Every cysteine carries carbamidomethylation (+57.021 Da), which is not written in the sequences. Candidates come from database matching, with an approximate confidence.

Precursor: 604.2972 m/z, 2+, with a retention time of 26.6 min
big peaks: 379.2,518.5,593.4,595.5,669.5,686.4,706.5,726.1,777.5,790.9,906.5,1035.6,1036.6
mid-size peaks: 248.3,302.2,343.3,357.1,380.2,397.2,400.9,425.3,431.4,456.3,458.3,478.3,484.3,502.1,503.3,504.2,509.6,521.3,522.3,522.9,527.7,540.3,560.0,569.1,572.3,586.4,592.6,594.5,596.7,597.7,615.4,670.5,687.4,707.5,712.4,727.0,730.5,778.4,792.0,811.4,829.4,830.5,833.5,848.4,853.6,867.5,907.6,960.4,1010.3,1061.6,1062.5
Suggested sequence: TAEEALDVMTK
Estimated probability: 0.99
Modifications: none
Chemical formula: C50H86N12O20S
Theoretical neutral mass: 1206.5802 Da
Mass error: -0.3 ppm
Cleavages seen: 9 of 10
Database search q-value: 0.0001
Measured neutral mass: 1206.580 Da
Order not shown by the fragments: T1-A2
Fragment assignments:
248.3 → y2+ +TK
379.2 → y3+ +M
478.3 → y4+ +V
593.4 → y5+ +D
706.5 → y6+ +L
777.5 → y7+ +A
906.5 → y8+ +E
1035.6 → y9+ +E
518.5 → y9++
302.2 → b3+ +TAE
431.4 → b4+ +E
502.1 → b5+ +A
615.4 → b6+ +L
730.5 → b7+ +D
829.4 → b8+ +V
960.4 → b9+ +M
1061.6 → b10+ +T
484.3 → b5-H2O+
712.4 → b7-H2O+
811.4 → b8-H2O+
595.5 → parent-H2O++
380.2 → y3+ 13C
503.3 → b5+ 13C
594.5 → y5+ 13C
707.5 → y6+ 13C
778.4 → y7+ 13C
830.5 → b8+ 13C
907.6 → y8+ 13C
1036.6 → y9+ 13C
1062.5 → b10+ 13C

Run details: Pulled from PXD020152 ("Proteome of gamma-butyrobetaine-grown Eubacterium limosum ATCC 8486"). Biological source: Eubacterium limosum. Protease used: trypsin. Which instrument? Orbitrap Fusion. The fragment scans are low resolution (about ±0.5 m/z).